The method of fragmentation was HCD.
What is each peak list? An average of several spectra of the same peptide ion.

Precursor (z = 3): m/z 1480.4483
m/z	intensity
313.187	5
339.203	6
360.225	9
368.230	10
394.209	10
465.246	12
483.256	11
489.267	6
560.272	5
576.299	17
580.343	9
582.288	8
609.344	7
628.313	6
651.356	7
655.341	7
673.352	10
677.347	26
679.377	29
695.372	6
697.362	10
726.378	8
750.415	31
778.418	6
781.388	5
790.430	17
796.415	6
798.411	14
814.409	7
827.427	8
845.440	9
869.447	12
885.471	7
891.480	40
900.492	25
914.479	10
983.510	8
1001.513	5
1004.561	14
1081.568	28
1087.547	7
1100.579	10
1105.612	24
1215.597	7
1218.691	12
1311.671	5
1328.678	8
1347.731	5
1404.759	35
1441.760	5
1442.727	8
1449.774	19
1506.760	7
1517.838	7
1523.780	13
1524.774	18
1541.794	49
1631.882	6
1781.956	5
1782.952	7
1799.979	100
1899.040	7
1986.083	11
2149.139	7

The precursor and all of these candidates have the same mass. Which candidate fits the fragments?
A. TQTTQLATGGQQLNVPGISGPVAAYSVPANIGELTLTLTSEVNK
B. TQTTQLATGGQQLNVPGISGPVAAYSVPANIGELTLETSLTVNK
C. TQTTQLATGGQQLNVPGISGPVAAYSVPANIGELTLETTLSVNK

A = TQTTQLATGGQQLNVPGISGPVAAYSVPANIGELTLTLTSEVNK. b and y ions with a match: 27 for A, 23 for B and 23 for C.

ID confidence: 99%
Explained peaks: {"QLA internal": 313.19, "PVAA internal": 339.20, "y3": 360.23, "y4": 489.27, "b5": 560.27, "y5": 576.30, "PANIGE internal": 582.29, "b6-H2O": 655.34, "b6": 673.35, "y6": 677.35, "b7-H2O": 726.38, "y14-H2O++": 750.42, "y7": 790.43, "b8-H2O": 827.43, "b8": 845.44, "y8": 891.48, "y17++": 900.49, "y9": 1004.56, "b11": 1087.55, "y10": 1105.61, "b12": 1215.60, "y11": 1218.69, "b13-NH3": 1311.67, "b13": 1328.68, "y12": 1347.73, "y13": 1404.76, "b14": 1442.73, "y29++": 1449.77, "y14": 1517.84, "b15-H2O": 1523.78, "b15-NH3": 1524.77, "b15": 1541.79, "y15": 1631.88, "y17-H2O": 1781.96, "y17-NH3": 1782.95, "y17": 1799.98, "y18": 1899.04, "y19": 1986.08, "b22": 2149.14}